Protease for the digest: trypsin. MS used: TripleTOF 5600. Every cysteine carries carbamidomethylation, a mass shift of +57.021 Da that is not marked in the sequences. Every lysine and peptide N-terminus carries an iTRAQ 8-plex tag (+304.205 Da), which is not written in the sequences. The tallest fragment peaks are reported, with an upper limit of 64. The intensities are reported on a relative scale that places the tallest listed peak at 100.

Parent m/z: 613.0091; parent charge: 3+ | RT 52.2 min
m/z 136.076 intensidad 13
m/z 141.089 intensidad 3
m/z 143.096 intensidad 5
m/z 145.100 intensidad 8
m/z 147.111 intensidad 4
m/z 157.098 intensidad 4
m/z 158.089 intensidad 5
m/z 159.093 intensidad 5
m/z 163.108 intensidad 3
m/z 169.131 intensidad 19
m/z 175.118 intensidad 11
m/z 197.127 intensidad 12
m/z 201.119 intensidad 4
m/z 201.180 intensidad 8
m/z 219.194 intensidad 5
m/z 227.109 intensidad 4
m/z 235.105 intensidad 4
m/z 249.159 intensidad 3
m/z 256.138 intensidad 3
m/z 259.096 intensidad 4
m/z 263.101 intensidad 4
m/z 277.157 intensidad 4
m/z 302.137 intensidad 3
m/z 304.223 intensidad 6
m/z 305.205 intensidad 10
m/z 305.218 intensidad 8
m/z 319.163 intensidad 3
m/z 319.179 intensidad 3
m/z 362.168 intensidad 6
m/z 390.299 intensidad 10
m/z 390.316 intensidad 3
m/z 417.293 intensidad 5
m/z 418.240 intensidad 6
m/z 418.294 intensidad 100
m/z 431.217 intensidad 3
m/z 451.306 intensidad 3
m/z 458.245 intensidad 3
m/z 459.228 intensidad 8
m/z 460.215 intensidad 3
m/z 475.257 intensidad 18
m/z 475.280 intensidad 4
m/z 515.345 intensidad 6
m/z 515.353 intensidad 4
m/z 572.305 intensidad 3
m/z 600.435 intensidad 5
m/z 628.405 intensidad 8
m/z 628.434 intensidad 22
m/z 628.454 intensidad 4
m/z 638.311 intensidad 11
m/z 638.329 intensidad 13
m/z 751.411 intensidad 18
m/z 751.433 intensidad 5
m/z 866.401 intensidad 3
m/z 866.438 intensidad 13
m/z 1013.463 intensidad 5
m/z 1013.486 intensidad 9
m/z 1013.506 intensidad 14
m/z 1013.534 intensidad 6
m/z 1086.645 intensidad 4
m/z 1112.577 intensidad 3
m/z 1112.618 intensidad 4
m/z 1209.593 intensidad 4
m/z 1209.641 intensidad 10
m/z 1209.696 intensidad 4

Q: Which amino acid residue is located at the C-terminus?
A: R (arginine).

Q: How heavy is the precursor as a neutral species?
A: M = (m/z − 1.00728) × 3 = 1836.005 Da.

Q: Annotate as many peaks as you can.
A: immonium Y = 136.076; internal GV = 157.098; y1-17 = 158.089; y1 = 175.118; internal PV = 197.127; internal LY-28 = 249.159; internal FD = 263.101; internal LY = 277.157; y3 = 319.179; internal VFD = 362.168; a1 = 390.299; y4 = 418.240; b1 = 418.294; internal PVFD = 459.228; y5 = 475.257; b2 = 515.353; internal PVFDL = 572.305; a3 = 600.435; b3 = 628.434; y6 = 638.329; y7 = 751.411; y8 = 866.438; y9 = 1013.506; b7 = 1086.645; y10 = 1112.577; y11 = 1209.641

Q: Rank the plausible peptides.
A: IPIPVFDLYGVGSR (near certain)

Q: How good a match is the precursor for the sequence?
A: The error is -21.6 ppm, given a calculated m/z of 613.0224.

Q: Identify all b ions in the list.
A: b1, b2, b3 and b7.

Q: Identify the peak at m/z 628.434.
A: The identity of the m/z 628.434 peak is b3: the first 3 residues (IPI), charge 1+.